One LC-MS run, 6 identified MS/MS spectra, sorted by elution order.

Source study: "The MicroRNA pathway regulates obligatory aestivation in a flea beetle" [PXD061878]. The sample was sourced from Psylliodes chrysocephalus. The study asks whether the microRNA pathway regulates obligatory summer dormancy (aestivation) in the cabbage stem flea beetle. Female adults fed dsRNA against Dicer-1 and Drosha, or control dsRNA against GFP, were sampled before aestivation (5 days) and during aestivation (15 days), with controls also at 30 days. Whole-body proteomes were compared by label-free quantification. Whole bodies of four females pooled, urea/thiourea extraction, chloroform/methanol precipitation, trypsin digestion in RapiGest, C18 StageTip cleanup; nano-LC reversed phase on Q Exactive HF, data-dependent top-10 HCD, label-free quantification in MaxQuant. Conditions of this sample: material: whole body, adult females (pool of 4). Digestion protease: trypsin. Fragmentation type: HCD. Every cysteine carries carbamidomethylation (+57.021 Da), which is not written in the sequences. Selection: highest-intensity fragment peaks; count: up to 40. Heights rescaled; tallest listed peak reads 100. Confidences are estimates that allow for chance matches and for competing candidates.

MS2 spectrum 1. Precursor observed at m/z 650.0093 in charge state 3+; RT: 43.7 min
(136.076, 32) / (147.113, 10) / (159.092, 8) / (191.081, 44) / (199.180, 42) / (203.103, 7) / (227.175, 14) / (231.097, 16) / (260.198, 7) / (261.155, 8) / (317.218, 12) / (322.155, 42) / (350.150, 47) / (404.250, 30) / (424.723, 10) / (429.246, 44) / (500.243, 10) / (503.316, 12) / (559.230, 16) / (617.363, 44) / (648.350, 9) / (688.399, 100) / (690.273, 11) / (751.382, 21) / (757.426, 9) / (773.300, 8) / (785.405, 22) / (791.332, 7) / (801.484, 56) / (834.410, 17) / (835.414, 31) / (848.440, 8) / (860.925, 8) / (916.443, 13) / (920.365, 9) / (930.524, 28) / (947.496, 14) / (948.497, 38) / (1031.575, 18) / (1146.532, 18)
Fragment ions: 147.113 is y1 | 260.198 is y2 | 317.218 is y3 | 404.250 is y4 | 503.316 is y5 | 617.363 is y6 | 688.399 is y7 | 801.484 is y8 | 930.524 is y9 | 1031.575 is y10 | 860.925 is y16^2 | 227.175 is b2 | 785.405 is b7 | 916.443 is b8 | 1146.532 is b10 | 500.243 is b9-H2O^2 | 835.414 is b16-H2O^2 | 199.180 is a2 | 203.103 is int. TE-CO | 231.097 is int. TE
Possible peptides:
1. IIKDEGEMTEIANVSGLK selected as M+1, probability 99%
Modifications: none | Formula: C83H143N21O30S | Organism: Psylliodes chrysocephalus

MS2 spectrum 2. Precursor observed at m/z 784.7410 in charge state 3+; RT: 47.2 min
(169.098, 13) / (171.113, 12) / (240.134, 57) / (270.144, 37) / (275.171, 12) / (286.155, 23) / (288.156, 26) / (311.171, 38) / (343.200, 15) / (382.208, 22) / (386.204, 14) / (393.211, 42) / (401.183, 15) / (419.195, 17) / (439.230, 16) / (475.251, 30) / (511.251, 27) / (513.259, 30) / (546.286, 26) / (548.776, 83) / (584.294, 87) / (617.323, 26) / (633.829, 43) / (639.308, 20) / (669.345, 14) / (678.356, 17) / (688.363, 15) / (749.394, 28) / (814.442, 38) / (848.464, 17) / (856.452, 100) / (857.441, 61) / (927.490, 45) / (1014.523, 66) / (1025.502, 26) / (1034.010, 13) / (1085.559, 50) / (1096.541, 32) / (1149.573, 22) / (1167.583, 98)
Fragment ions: 275.171 is y2 | 475.251 is y4 | 546.286 is y5 | 617.323 is y6 | 688.363 is y7 | 393.211 is y8^2 | 856.452 is y9 | 927.490 is y10 | 1014.523 is y11 | 1085.559 is y12 | 288.156 is b3 | 419.195 is b4 | 1025.502 is b12 | 1096.541 is b13 | 1167.583 is b14 | 386.204 is y3-H2O | 270.144 is b3-H2O | 401.183 is b4-H2O | 1149.573 is b14-H2O | 169.098 is int. AP | 171.113 is int. AV | 240.134 is int. APA | 311.171 is int. PVGG | 382.208 is int. PAAAA | 439.230 is int. PVGGGA | 511.251 is int. PAAAAE
Possible peptides:
1. LSSMPVGGGAPAAAVASAAPAAAAEQK selected as M+1, probability 99%
Modifications: none | Formula: C100H167N29O34S | Organism: Psylliodes chrysocephalus

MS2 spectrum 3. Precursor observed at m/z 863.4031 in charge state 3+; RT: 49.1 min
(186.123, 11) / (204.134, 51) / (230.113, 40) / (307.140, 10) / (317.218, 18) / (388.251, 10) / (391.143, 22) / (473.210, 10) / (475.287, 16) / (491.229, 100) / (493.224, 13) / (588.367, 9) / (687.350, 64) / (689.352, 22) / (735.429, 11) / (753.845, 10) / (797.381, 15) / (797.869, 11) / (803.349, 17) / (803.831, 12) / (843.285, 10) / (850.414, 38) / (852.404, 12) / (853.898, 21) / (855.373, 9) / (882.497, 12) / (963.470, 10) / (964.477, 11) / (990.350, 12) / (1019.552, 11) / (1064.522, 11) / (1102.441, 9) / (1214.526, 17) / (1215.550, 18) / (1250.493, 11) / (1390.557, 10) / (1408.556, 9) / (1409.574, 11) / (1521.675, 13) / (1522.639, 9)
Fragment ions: 307.140 is y2 | 491.229 is y4 | 687.350 is y6 | 850.414 is y7 | 230.113 is b2
Possible peptides:
1. TQYAEQHNEICFTIYPVPSCK selected as M+3, probability 85%
Modifications: only the fixed ones | Formula: C114H169N29O36S2 | Organism: Psylliodes chrysocephalus

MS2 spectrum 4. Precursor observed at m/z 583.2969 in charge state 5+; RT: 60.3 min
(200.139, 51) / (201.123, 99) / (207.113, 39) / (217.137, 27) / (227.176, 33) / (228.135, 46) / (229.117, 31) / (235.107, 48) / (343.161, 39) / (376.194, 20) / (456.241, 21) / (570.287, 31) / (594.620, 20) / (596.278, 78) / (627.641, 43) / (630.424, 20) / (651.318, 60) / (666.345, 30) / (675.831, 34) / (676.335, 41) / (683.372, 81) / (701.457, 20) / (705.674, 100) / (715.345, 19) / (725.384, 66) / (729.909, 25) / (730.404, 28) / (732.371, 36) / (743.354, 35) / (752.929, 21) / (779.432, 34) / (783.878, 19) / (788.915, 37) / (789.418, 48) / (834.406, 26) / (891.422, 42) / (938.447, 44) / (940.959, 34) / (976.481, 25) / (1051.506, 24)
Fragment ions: 725.384 is y7 | 715.345 is y13^2 | 783.878 is y14^2 | 834.406 is y15^2 | 891.422 is y16^2 | 594.620 is y16^3 | 940.959 is y17^2 | 627.641 is y17^3 | 976.481 is y18^2 | 651.318 is y18^3 | 705.674 is y19^3 | 229.117 is b2 | 343.161 is b3 | 456.241 is b4 | 570.287 is b5 | 683.372 is b6 | 666.345 is b6-NH3 | 779.432 is b7-NH3 | 201.123 is a2 | 200.139 is int. LN-CO | 207.113 is int. YA-CO | 227.176 is int. LI | 228.135 is int. LN | 235.107 is int. YA
Possible peptides:
1. DLNLNLIYAVNTHMHADHITGSGYLK selected as M+2, probability 99%
Modifications: none | Formula: C129H200N36O39S | Organism: Psylliodes chrysocephalus

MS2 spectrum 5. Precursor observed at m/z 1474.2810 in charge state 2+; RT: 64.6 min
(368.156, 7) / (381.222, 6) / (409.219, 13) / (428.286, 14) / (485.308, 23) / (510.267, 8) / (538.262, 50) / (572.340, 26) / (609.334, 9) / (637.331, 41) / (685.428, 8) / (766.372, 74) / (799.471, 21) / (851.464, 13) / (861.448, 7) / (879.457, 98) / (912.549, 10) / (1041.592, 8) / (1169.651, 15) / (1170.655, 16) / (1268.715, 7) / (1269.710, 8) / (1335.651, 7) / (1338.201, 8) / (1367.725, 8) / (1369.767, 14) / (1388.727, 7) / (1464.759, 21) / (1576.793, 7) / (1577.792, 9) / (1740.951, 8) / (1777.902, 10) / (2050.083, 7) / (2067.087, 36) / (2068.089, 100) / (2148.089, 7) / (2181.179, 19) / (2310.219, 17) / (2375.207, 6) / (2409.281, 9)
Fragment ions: 428.286 is y4 | 485.308 is y5 | 572.340 is y6 | 685.428 is y7 | 799.471 is y8 | 912.549 is y9 | 1041.592 is y10 | 1169.651 is y11 | 1268.715 is y12 | 1369.767 is y13 | 1740.951 is y16 | 2068.089 is y19 | 2181.179 is y20 | 2310.219 is y21 | 2409.281 is y22 | 1338.201 is y24^2 | 1388.727 is y25^2 | 409.219 is b4 | 538.262 is b5 | 637.331 is b6 | 766.372 is b7 | 879.457 is b8 | 1335.651 is b12 | 1577.792 is b14 | 1777.902 is b16 | 2148.089 is b19 | 2375.207 is b21 | 2050.083 is y19-H2O | 861.448 is b8-H2O | 381.222 is a4 | 510.267 is a5 | 609.334 is a6 | 851.464 is a8 | 1464.759 is precursor-H2O^2 | 368.156 is int. THE | 1170.655 is y11 isotope | 1269.710 is y12 isotope
Possible peptides:
1. GITHEVELPTEEQ[Deamidated]LTVQEINLSGPALK selected as M+1, probability 90%
Modifications: deamidation on Q13 | Formula: C129H212N32O46 | Organism: Psylliodes chrysocephalus

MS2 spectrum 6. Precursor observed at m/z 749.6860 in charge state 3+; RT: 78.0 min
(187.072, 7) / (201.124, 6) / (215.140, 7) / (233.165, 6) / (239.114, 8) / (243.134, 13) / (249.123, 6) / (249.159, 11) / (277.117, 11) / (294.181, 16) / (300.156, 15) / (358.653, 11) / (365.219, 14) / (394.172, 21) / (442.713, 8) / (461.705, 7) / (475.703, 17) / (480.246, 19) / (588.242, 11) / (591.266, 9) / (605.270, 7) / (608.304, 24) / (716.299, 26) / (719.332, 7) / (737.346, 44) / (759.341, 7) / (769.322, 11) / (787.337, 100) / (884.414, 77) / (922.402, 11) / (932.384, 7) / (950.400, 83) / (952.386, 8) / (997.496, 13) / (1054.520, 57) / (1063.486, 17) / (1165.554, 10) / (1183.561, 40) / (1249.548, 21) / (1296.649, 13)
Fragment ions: 294.181 is y2 | 365.219 is y3 | 480.246 is y4 | 608.304 is y5 | 737.346 is y6 | 884.414 is y7 | 442.713 is y7^2 | 997.496 is y8 | 1054.520 is y9 | 1183.561 is y10 | 1296.649 is y11 | 239.114 is b2 | 588.242 is b5 | 716.299 is b6 | 358.653 is b6^2 | 787.337 is b7 | 394.172 is b7^2 | 950.400 is b8 | 475.703 is b8^2 | 1063.486 is b9 | 1249.548 is b11 | 719.332 is y6-H2O | 1165.554 is y10-H2O | 769.322 is b7-H2O | 932.384 is b8-H2O | 759.341 is a7 | 922.402 is a8 | 187.072 is int. EG | 215.140 is int. IE-CO | 243.134 is int. IE | 249.123 is int. FE-CO | 277.117 is int. FE | 300.156 is int. IEG
Possible peptides:
1. THDSFQAYIEGLFEQDAFK selected as M+1, probability 99%
Modifications: none | Formula: C103H144N24O33 | Organism: Psylliodes chrysocephalus